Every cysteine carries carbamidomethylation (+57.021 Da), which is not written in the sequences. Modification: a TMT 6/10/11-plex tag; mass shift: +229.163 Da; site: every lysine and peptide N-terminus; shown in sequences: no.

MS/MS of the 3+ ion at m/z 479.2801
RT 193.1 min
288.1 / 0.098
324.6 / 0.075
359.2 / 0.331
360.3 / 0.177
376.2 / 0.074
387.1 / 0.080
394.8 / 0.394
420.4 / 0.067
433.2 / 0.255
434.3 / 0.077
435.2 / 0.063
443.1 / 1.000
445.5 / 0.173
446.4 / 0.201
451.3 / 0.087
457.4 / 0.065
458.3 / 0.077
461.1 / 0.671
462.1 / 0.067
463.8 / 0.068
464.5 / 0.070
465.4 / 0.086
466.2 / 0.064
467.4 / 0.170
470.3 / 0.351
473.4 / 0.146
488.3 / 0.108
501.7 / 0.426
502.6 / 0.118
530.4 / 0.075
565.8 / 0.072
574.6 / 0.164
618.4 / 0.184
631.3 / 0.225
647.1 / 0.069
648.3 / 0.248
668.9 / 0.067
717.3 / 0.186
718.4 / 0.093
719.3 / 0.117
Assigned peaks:
288.1 → y2
387.1 → y3
488.3 → y4
648.3 → y5
324.6 → y5^2
719.3 → y6
445.5 → y8^2
618.4 → b4
717.3 → b5
359.2 → b5^2
394.8 → b6^2
470.3 → y4-H2O
458.3 → b2-H2O
565.8 → b9-H2O^2
631.3 → b10^2 or y5-NH3
473.4 → precursor-H2O^3
718.4 → b5+i
Candidate sequences:
  VFAAVACTVLR 0.99
Molecular formula: C62[13C]4H111N16[15N]O16S; Monoisotopic mass: 1434.8220 Da; Bonds covered: 7 of 10; Precursor neutral mass: 1434.818 Da; Cleavage: one end was not made by the enzyme

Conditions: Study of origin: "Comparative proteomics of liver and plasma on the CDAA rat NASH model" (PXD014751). The sample under study is from Rattus norvegicus. Sample details: strain: Han Wistar (RjHan:WI); time: 12 weeks on diet; diet: CDAA and CSAA animals mixed in one TMT plex. The protease used was trypsin. The mass spectrometer used was Orbitrap Fusion Lumos, with CID as the fragmentation method. Fragment m/z values are accurate only to about 0.5.